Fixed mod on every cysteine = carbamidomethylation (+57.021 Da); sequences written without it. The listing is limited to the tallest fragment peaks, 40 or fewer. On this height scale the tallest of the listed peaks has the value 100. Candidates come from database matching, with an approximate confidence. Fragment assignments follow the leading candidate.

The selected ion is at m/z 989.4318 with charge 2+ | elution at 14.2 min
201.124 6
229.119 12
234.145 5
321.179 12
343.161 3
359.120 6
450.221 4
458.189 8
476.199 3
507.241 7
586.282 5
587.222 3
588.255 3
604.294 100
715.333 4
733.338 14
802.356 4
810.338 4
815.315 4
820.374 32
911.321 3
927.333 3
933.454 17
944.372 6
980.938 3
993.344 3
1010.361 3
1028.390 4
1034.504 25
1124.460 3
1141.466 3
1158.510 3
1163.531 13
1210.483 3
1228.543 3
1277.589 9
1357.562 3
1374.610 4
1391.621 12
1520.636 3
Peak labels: [(604.294, "y6"), (820.374, "y8"), (1034.504, "y10"), (933.454, "y9"), (733.338, "y7"), (1163.531, "y11"), (1391.621, "y13"), (321.179, "y3"), (229.119, "b2"), (1277.589, "y12"), (458.189, "b4"), (507.241, "y5"), (359.120, "internal END"), (944.372, "b8"), (201.124, "a2"), (234.145, "y2"), (586.282, "y6-H2O"), (1028.390, "b9-NH3"), (1374.610, "y13-NH3"), (802.356, "y8-H2O"), (450.221, "y4"), (815.315, "b7"), (715.333, "y7-H2O"), (927.333, "b8-NH3"), (1141.466, "b10-NH3"), (1357.562, "b12-NH3"), (587.222, "b5"), (343.161, "b3"), (1158.510, "b10")]
Call: VENDENNETLSEPGESSK
Match confidence: secure
Monoisotopic mass: 1976.8447 Da
Precursor error: +2.2 ppm
From protein: Swi5-dependent recombination DNA repair protein 1 homolog (Sfr1, Q8BP27)
Residues: 153-170
Organism: Mus musculus
Precursor neutral mass: 1976.849 Da
Order not shown by the fragments: V1-E2, S17-K18

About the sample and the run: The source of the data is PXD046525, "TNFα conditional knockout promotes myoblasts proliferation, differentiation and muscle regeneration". Species sampled: Mus musculus. Sample details: material: primary myoblasts; genotype: floxed control (Tnf flox); time: 2 days differentiation; extract: cytoplasmic protein fraction. Digestion: trypsin. MS2 spectra: HCD, acquired on Orbitrap Exploris 480.